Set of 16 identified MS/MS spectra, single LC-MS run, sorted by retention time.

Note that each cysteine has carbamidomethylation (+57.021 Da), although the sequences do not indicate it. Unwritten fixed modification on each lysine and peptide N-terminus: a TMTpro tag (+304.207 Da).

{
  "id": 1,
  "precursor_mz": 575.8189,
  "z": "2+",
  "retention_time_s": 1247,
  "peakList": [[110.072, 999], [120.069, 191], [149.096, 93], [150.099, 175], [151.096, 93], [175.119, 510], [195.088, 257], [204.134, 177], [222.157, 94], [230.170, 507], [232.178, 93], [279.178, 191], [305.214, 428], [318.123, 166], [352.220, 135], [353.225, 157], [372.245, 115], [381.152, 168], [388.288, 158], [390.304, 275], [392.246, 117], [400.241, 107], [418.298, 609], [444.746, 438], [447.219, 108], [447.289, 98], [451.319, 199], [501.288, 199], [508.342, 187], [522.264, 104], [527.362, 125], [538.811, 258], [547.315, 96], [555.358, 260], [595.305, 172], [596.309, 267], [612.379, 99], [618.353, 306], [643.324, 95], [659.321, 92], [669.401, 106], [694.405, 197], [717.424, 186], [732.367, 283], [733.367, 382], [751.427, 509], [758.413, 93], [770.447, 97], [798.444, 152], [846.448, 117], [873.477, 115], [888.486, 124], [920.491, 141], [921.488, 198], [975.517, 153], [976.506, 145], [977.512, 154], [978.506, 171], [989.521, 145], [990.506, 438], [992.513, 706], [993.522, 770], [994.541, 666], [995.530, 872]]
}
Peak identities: 175.12: y1, 305.21: intact tag, 618.35: b4, 717.42: b5, 318.12: y2-NH3, 547.32: b3
Peptide call: NGAAVVCR - fairly high
Bonds covered: 4 of 7
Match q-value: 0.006
Observed mass: 1149.623 Da

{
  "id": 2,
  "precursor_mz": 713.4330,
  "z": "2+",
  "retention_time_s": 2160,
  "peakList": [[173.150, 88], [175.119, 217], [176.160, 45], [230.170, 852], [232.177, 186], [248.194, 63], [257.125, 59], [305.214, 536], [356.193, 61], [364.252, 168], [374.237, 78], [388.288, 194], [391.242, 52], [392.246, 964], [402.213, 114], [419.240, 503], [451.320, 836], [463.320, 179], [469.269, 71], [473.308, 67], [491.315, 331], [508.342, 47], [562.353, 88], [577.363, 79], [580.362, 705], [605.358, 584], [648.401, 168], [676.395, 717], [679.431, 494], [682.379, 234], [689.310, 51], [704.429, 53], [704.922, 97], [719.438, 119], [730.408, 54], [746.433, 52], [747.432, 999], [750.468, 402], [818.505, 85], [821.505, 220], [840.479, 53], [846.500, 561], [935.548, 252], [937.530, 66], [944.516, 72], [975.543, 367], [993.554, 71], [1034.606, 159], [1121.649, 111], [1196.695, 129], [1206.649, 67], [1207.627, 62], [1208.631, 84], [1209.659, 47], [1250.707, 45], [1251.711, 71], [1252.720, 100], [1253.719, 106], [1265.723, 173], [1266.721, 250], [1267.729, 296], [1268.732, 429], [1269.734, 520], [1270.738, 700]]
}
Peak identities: 747.43: b5, 392.25: b1, 451.32: y1, 676.40: b4, 580.36: y2, 605.36: b3, 846.50: b6, 305.21: intact tag, 679.43: y3, 750.47: y4, 975.54: b7, 491.32: b2, 935.55: y6, 821.51: y5, 463.32: a2, 364.25: a1, 648.40: a4, 719.44: a5, 704.92: parent-NH3 2+, 562.35: y2-H2O, 818.51: a6, 577.36: a3, 473.31: b2-H2O, 356.19: internal VNAA, 257.13: internal NAA, 730.41: b5-NH3, 704.43: parent-H2O 2+
Peptide call: SVNAAVEK - high
Bonds covered: 7 of 7
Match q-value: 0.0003
Observed mass: 1424.851 Da

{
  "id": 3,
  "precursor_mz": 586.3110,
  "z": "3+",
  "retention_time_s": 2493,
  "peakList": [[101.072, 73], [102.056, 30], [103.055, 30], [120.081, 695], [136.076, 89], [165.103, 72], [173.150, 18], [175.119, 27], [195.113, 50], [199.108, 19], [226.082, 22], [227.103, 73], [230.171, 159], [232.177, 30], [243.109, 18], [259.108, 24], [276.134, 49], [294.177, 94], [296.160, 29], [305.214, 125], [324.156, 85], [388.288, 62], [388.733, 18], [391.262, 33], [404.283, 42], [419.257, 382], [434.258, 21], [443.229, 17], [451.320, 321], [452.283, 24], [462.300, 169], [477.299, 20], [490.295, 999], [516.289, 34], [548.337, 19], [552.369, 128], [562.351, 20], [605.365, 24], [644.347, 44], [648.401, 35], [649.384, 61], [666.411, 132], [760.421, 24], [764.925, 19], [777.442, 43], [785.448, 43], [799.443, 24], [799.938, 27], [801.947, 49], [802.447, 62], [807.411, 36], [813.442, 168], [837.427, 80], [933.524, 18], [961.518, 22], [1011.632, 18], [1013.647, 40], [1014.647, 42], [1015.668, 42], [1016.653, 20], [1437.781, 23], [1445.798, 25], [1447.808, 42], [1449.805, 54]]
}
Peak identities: 305.21: intact tag, 136.08: imm. Y, 837.43: b6, 101.07: imm. Q, 644.35: y5, 404.28: b1, 807.41: y6, 516.29: y4, 175.12: y1, 548.34: b3
Peptide call: VSGSSDLYQVNQR - fairly high
Bonds covered: 7 of 12
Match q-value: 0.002
Observed mass: 1755.911 Da

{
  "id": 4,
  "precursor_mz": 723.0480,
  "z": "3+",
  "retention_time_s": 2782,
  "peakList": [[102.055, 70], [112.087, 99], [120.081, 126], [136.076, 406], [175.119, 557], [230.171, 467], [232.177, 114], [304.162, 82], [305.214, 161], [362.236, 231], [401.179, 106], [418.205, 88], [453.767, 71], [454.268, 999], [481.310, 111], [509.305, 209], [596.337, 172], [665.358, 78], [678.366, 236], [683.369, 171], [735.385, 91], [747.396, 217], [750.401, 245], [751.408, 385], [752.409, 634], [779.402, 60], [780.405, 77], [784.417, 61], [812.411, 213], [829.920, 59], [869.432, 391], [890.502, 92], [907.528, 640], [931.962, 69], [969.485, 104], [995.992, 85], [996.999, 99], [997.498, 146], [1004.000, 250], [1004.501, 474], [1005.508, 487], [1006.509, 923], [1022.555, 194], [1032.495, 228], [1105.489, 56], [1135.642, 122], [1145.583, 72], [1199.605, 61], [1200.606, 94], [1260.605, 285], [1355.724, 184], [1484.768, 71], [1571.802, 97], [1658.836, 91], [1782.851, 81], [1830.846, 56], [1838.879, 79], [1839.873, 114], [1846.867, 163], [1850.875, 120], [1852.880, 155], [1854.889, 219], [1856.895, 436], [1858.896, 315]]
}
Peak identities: 454.27: y5 2+, 907.53: y5, 175.12: y1, 1005.51: a7 13C, 1004.50: a7, 136.08: imm. Y, 869.43: b6, 1260.61: b9, 678.37: y9 2+, 362.24: b1, 1032.50: b7, 812.41: b5, 509.31: b2, 1022.56: y6, 1355.72: y9, 596.34: b3, 683.37: b4, 305.21: intact tag, 120.08: imm. F, 1135.64: y7, 481.31: a2, 401.18: y3-NH3, 112.09: imm. R-NH3, 1571.80: y11, 890.50: y5-NH3, 1658.84: y12, 418.21: y3, 304.16: y2, 665.36: b4-H2O, 1145.58: b8, 1484.77: y10, 102.06: imm. E, 784.42: a5, 829.92: y12 2+
Peptide call: GFSSEGYIDGKNER - high
Bonds covered: 12 of 13
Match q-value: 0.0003
Observed mass: 2166.122 Da

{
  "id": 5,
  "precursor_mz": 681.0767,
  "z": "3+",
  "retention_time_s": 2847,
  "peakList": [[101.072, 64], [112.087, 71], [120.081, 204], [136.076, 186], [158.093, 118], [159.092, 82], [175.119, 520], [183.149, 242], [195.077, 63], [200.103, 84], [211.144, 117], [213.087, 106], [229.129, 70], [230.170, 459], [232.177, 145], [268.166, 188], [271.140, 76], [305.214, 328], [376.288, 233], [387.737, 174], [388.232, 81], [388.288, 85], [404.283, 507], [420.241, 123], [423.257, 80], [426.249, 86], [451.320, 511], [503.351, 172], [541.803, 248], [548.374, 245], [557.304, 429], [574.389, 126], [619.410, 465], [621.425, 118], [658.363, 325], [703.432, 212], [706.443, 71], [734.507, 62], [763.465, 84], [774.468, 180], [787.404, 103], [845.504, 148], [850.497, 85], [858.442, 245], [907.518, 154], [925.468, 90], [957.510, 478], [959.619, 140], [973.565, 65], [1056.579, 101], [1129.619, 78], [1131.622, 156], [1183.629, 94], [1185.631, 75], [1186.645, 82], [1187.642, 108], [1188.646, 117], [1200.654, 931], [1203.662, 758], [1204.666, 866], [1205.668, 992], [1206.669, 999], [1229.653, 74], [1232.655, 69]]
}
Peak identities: 451.32: y1, 305.21: intact tag, 541.80: b4 2+, 959.62: y6, 420.24: b1, 621.43: y3, 101.07: imm. Q, 734.51: y4
Peptide call: DKDDPQLGIK - fairly high
Bonds covered: 5 of 9
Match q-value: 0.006
Observed mass: 2040.208 Da
Another precursor seems to contribute: VVAEAAQAAAR [z=2] - 175.12: y1, 388.23: y4, 503.35: b2, 574.39: b3, 658.36: y7, 703.43: b4, 774.47: b5, 787.40: y8, 845.50: b6, 858.44: y9, 957.51: y10, 973.57: b7

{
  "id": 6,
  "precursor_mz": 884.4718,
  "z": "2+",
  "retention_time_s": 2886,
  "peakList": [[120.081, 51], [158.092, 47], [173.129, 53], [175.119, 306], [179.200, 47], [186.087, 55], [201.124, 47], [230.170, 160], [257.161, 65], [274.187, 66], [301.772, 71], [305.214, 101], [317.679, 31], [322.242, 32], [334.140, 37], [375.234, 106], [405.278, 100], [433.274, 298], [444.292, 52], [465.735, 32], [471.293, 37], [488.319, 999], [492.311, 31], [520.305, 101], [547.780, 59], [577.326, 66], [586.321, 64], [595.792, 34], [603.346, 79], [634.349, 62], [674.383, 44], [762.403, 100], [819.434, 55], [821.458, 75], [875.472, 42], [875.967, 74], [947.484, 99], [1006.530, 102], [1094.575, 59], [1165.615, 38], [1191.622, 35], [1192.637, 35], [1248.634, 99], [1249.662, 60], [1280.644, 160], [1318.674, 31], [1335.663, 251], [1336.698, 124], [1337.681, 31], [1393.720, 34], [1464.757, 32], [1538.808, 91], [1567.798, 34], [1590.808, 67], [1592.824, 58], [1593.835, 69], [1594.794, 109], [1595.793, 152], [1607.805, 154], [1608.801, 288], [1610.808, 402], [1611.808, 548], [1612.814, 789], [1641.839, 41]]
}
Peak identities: 488.32: y4, 175.12: y1, 433.27: b1, 1335.66: y13, 375.23: y3, 1006.53: y9, 305.21: intact tag, 520.31: b2, 405.28: a1, 762.40: b5, 947.48: b7, 1248.63: y12, 603.35: y5, 821.46: y7, 875.97: parent-NH3 2+, 1593.84: b13, 577.33: b3, 274.19: y2, 257.16: y2-NH3, 586.32: y5-NH3, 634.35: b4, 186.09: internal GQ, 819.43: b6, 173.13: internal TV-CO, 120.08: imm. F, 201.12: internal TV, 158.09: y1-NH3, 674.38: y6, 875.47: parent-H2O 2+, 471.29: y4-NH3, 334.14: internal FAD, 1191.62: y11, 1393.72: b11, 492.31: a2
Peptide call: QSGGQGQFADITVR - high
Bonds covered: 13 of 13
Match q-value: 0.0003
Observed mass: 1766.929 Da

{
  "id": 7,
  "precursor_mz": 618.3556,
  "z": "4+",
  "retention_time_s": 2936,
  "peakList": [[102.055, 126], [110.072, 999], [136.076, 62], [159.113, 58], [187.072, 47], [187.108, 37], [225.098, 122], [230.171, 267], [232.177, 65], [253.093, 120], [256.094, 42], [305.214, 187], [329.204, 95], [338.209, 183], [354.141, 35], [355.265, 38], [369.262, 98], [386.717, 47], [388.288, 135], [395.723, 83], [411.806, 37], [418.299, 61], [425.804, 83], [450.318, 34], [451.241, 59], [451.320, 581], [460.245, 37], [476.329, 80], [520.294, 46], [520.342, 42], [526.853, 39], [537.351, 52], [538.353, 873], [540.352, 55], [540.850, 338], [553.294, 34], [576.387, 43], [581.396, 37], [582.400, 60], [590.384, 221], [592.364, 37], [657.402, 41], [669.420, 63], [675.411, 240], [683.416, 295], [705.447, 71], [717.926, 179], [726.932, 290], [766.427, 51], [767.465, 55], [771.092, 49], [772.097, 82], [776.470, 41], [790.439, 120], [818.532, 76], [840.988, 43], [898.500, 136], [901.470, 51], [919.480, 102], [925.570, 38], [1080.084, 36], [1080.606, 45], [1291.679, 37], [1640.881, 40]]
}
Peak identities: 110.07: imm. H, 538.35: y2, 451.32: y1, 540.85: b4 2+, 683.42: b7 2+, 726.93: b8 2+, 675.41: y3, 590.38: b5 2+, 305.21: intact tag, 338.21: y3 2+, 717.93: b8-H2O 2+, 898.50: b11 2+, 102.06: imm. E, 225.10: internal HS, 790.44: y4, 253.09: internal DH, 919.48: y5, 369.26: b1 2+, 329.20: y3-H2O 2+, 395.72: y4 2+, 425.80: b2 2+, 476.33: b3 2+, 451.24: y5-H2O 2+, 159.11: internal SV-CO, 767.47: b9-H2O 2+, 901.47: y5-H2O, 386.72: y4-H2O 2+, 187.07: internal GE, 840.99: b10 2+, 520.34: y2-H2O, 657.40: y3-H2O, 776.47: b9 2+, 187.11: internal SV, 460.25: y5 2+, 553.29: y7 2+
Peptide call: KITEVGESVEDHSK - high
Bonds covered: 12 of 13
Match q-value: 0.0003
Observed mass: 2469.393 Da

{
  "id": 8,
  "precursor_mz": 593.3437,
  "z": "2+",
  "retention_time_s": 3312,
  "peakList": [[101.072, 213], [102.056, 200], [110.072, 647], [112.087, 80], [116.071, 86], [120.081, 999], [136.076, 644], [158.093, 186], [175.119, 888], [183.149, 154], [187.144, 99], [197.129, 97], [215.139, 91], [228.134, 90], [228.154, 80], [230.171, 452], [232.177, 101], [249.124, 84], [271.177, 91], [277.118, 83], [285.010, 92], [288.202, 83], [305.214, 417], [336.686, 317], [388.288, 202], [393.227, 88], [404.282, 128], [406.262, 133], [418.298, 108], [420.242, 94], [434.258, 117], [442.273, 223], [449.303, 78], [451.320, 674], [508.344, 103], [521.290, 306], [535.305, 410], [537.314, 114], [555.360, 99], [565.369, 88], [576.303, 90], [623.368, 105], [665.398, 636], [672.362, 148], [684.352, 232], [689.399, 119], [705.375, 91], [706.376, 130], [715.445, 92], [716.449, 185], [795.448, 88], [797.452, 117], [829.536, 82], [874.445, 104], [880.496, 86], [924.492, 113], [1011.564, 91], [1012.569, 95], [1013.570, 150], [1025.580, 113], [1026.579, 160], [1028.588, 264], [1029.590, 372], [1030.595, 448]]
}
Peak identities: 175.12: y1, 136.08: imm. Y, 665.40: y5, 305.21: intact tag, 521.29: b2, 684.35: b3, 158.09: y1-NH3, 406.26: b1, 1012.57: b6 13C, 1011.56: b6, 271.18: y2-NH3, 288.20: y2, 112.09: imm. R-NH3
Peptide call: TDYLTLR - high
Bonds covered: 5 of 6
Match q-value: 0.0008
Observed mass: 1184.673 Da

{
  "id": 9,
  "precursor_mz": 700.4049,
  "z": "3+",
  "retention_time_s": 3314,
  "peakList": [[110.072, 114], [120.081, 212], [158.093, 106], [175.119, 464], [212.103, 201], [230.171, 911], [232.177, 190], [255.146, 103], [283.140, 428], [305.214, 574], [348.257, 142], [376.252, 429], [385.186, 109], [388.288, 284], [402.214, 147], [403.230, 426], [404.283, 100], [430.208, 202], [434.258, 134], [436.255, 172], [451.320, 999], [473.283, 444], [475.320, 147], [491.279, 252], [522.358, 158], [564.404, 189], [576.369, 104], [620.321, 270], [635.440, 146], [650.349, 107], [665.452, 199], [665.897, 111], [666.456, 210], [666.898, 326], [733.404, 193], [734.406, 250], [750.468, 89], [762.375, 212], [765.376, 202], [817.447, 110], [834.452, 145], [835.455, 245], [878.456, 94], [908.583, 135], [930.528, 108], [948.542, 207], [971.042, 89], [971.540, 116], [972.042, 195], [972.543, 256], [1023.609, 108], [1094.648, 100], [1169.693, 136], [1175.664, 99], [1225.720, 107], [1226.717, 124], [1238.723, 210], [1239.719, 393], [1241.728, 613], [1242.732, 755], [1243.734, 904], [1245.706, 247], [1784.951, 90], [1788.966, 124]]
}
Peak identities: 305.21: intact tag, 175.12: y1, 376.25: b1, 403.23: y3, 120.08: imm. F, 762.38: y6, 475.32: b2, 348.26: a1, 158.09: y1-NH3, 576.37: b3
Peptide call: AVTVETKPFDVER - fairly high
Bonds covered: 6 of 12
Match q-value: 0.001
Species: Arabidopsis thaliana
Observed mass: 2098.193 Da
Another precursor seems to contribute: ADELTLK [z=2] - 451.32: y1, 491.28: b2, 564.40: y2, 620.32: b3, 665.45: y3, 733.40: b4, 834.45: b5

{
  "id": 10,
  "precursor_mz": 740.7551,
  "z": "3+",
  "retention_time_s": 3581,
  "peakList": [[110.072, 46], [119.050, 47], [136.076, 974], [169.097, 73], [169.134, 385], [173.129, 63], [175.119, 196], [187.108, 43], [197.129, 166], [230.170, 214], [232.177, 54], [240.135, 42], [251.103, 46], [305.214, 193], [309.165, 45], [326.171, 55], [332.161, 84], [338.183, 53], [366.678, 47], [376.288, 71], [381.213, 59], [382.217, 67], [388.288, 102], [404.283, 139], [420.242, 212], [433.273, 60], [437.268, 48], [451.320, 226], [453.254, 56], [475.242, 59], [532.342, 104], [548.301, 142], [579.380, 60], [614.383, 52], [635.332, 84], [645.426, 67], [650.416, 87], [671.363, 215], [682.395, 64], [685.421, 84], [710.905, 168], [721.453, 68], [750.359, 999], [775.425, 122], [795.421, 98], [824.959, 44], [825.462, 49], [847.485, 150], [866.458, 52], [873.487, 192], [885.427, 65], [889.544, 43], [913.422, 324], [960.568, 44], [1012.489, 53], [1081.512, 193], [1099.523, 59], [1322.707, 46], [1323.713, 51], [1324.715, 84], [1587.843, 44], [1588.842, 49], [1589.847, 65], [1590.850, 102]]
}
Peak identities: 451.32: y1, 305.21: intact tag, 847.49: b5, 532.34: b2, 650.42: y3, 721.45: y4, 645.43: b3, 433.27: b1, 579.38: y2, 960.57: b6, 889.54: y6
Peptide call: QVLSDLQENPAAAQK - fairly high
Bonds covered: 10 of 14
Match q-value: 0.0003
Observed mass: 2219.243 Da

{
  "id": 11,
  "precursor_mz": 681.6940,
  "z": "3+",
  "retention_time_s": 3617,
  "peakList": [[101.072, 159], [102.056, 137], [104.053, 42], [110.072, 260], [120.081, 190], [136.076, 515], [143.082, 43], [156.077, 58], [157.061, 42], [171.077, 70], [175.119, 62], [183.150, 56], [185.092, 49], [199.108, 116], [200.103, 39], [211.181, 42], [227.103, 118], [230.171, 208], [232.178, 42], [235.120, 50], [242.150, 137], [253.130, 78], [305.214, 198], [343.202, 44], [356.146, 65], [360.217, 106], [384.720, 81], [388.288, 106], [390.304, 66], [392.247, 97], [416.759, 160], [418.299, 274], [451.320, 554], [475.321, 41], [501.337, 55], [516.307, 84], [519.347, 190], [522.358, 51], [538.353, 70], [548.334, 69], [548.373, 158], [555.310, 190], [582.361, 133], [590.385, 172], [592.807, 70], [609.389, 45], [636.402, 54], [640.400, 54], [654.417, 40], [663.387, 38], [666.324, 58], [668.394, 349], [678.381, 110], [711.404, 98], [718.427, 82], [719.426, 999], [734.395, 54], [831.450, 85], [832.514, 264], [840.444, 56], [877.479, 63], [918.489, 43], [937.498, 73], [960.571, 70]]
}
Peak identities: 451.32: y1, 136.08: imm. Y, 668.39: b3, 305.21: intact tag, 555.31: b2, 102.06: imm. E, 582.36: y2, 711.40: y3, 392.25: b1, 831.45: b4, 937.50: y5, 356.15: internal PEE, 840.44: y4, 640.40: a3, 918.49: b5, 104.05: imm. M
Peptide call: SYLYSTSPEEMK - high
Bonds covered: 10 of 11
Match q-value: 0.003
Species: Arabidopsis thaliana
Observed mass: 2042.060 Da

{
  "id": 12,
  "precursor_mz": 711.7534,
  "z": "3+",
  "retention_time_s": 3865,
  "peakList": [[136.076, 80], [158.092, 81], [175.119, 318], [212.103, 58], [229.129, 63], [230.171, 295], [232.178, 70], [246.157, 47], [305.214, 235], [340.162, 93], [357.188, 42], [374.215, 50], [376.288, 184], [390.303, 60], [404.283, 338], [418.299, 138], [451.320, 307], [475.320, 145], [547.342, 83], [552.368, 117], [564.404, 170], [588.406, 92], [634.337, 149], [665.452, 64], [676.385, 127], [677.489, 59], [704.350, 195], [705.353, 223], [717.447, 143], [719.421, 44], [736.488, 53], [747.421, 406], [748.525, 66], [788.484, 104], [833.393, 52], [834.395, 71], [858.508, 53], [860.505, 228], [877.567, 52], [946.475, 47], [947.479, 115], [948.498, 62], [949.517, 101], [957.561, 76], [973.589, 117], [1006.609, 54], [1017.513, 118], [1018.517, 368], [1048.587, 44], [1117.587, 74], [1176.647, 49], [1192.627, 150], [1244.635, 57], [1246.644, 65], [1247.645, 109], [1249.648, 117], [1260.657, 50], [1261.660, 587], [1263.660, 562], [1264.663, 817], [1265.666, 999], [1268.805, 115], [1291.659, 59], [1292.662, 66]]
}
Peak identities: 747.42: b4, 451.32: y1, 305.21: intact tag, 634.34: b3, 552.37: y2, 957.56: b6, 665.45: y3, 736.49: y4, 719.42: a4
Peptide call: EEAIPIPNQTAITK - fairly high
Bonds covered: 7 of 13
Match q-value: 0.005
Observed mass: 2132.238 Da
Another precursor seems to contribute: VALEACVQAR [z=2] - 175.12: y1, 246.16: y2, 374.22: y3, 475.32: b2, 588.41: b3, 704.35: y6, 717.45: b4, 788.48: b5, 833.39: y7, 946.48: y8, 1017.51: y9

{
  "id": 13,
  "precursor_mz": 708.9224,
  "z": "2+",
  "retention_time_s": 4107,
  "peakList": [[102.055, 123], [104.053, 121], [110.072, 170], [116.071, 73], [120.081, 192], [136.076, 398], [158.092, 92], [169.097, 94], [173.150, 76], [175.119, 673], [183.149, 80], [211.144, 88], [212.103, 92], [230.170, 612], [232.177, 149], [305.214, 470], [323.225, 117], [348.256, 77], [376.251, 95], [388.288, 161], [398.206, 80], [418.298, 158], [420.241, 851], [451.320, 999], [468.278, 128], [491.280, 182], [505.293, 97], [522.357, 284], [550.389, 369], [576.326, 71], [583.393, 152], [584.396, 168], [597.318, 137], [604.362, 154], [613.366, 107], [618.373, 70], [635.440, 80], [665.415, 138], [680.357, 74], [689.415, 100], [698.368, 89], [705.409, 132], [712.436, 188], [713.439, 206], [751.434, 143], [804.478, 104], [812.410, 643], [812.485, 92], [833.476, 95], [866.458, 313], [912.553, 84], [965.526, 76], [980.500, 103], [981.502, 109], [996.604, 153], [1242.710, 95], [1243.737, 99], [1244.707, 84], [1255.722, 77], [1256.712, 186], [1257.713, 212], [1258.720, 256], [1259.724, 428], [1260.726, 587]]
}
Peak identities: 175.12: y1, 305.21: intact tag, 712.44: y6, 996.60: b7-H2O, 705.41: b4, 102.06: imm. E, 613.37: y5, 804.48: b5, 505.29: b2, 376.25: b1, 158.09: y1-NH3, 912.55: y8, 348.26: a1, 618.37: b3
Peptide call: AEISVPLIDR - high
Bonds covered: 6 of 9
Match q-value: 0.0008
Observed mass: 1415.830 Da

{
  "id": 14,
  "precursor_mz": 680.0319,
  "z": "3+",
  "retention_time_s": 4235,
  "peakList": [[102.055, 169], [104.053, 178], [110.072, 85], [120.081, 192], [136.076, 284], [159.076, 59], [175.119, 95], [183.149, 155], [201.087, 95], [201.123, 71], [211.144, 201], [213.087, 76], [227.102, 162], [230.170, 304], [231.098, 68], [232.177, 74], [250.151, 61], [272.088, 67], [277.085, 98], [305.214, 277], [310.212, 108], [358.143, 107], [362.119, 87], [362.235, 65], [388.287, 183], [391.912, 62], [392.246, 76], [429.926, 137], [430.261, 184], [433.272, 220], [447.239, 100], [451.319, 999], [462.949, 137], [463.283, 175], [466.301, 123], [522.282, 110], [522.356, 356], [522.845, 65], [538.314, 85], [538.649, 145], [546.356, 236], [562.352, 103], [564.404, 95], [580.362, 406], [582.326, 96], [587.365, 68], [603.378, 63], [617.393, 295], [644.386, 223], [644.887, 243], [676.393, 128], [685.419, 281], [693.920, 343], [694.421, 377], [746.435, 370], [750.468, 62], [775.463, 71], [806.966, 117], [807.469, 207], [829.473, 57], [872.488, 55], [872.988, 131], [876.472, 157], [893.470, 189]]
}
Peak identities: 451.32: y1, 746.44: b4, 522.36: y2, 617.39: b3, 136.08: imm. Y, 685.42: y3, 305.21: intact tag, 546.36: b2, 433.27: b1, 893.47: b5, 104.05: imm. M, 102.06: imm. E, 829.47: b5-CH4SO
Peptide call: QLAEM(ox)MTEVYAK - high
Bonds covered: 8 of 11
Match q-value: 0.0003
Observed mass: 2037.074 Da

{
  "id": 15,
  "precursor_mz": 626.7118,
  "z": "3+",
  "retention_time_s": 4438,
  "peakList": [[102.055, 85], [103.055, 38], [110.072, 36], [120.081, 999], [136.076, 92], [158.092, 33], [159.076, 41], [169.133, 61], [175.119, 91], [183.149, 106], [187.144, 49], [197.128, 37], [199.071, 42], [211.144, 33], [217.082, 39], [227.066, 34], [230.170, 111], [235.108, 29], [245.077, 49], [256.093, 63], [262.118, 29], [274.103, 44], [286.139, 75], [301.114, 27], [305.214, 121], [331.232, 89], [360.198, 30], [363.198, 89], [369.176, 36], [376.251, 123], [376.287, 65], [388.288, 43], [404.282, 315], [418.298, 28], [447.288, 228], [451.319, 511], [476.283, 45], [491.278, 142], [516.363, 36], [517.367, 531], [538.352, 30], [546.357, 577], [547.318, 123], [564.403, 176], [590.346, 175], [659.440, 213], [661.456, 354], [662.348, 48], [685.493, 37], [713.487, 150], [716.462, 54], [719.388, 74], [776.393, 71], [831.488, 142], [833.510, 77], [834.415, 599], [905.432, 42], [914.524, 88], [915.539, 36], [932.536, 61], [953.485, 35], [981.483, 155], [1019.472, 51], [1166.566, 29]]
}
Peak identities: 546.36: b3, 451.32: y1, 661.46: y3, 447.29: b2, 659.44: b4, 564.40: y2, 831.49: b6, 376.25: b1, 305.21: intact tag, 331.23: y3 2+, 914.52: b7-H2O, 833.51: y5, 286.14: internal IGD, 256.09: internal GDT-H2O, 932.54: b7, 716.46: b5, 274.10: internal GDT
Peptide call: AAVIGDTIGDPLK - high
Bonds covered: 11 of 12
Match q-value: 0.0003
Observed mass: 1877.114 Da

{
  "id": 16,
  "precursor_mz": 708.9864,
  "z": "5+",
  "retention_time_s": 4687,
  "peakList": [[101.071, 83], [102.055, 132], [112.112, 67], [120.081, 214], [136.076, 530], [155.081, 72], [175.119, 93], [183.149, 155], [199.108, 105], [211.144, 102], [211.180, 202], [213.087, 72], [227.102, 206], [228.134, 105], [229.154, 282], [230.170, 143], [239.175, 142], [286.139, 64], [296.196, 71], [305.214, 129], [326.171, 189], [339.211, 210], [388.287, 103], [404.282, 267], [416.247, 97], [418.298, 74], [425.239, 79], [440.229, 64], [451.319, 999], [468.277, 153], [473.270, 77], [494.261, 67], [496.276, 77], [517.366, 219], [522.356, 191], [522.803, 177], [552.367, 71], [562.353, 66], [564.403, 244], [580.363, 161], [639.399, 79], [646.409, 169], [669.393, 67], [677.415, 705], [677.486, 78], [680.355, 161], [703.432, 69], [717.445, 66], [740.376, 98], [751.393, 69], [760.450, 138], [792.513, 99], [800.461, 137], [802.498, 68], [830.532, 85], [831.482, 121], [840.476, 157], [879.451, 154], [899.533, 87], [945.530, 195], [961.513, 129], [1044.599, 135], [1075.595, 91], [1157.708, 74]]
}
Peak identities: 451.32: y1, 136.08: imm. Y, 522.36: y2, 326.17: internal PEV, 680.36: b3, 879.45: b5, 468.28: b1, 102.06: imm. E, 305.21: intact tag, 228.13: internal GIG, 101.07: imm. Q, 751.39: b4, 669.39: y3, 286.14: internal IGD
Peptide call: YPDAQVISLGIGDTTEPIPEVITSAM(ox)AK - fairly high
Bonds covered: 7 of 27
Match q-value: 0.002
Species: Arabidopsis thaliana
Observed mass: 3539.896 Da
Another precursor seems to contribute: VIENANVIM(ox)ATYEDPLLGDVQVYPEK [z=5] - 517.37: b2, 580.36: y2, 646.41: b3, 677.42: y3, 760.45: b4, 840.48: y4, 945.53: b6, 1044.60: b7

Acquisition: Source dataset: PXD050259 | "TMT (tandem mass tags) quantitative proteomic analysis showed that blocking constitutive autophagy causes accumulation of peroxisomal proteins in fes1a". Organism(s): Arabidopsis thaliana. Sample conditions: material: seedlings; medium: MS solid medium. Protein digestion was performed with trypsin. Spectra were acquired by HCD fragmentation; the instrument was Q Exactive HF.